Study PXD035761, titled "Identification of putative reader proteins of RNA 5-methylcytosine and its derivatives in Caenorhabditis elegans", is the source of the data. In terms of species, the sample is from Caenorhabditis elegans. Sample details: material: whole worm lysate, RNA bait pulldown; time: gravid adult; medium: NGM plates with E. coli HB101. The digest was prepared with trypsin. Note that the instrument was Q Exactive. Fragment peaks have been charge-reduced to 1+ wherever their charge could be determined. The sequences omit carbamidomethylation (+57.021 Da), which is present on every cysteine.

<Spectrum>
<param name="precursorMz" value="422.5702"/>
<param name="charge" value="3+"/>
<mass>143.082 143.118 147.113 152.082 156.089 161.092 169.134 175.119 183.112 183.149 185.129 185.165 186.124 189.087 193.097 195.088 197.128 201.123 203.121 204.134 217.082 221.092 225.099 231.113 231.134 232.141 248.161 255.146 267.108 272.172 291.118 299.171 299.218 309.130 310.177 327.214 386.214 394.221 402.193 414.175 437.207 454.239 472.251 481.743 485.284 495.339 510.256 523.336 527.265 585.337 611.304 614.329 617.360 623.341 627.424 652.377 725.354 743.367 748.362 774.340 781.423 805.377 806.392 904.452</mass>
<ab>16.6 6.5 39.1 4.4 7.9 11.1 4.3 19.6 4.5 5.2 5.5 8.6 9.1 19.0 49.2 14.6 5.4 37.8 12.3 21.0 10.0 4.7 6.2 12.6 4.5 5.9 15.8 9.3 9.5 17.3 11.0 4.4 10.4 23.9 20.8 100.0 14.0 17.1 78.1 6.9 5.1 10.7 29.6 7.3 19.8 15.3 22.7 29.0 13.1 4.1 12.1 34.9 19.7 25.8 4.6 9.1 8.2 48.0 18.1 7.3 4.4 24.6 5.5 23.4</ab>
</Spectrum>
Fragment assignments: y1 +R at 175.119 | y2 +P at 272.172 | y3 +N at 386.214 | y4 +V at 485.284 | y5 +E at 614.329 | y6 +E at 743.367 | b3 +RGI at 327.214 | b5 +PV at 523.336 | b6 +E at 652.377 | b7 +E at 781.423 | y2-NH3 at 255.146 | y6-H2O at 725.354 | a3 at 299.218 | a5 at 495.339
Interpretation: RGIPVEEVNPR - 0.99
Chemical formula: C54H92N18O17; Monoisotopic mass: 1264.6888 Da; Share of listed intensity explained: 31%; Bonds covered: 7 of 10; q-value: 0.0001; Protein match: Sodium/potassium-transporting ATPase subunit alpha (eat-6, Q27461); Taxon: Caenorhabditis elegans; Observed mass: 1264.689 Da; Order not fixed by the main ion series: R1-I3, P4-V5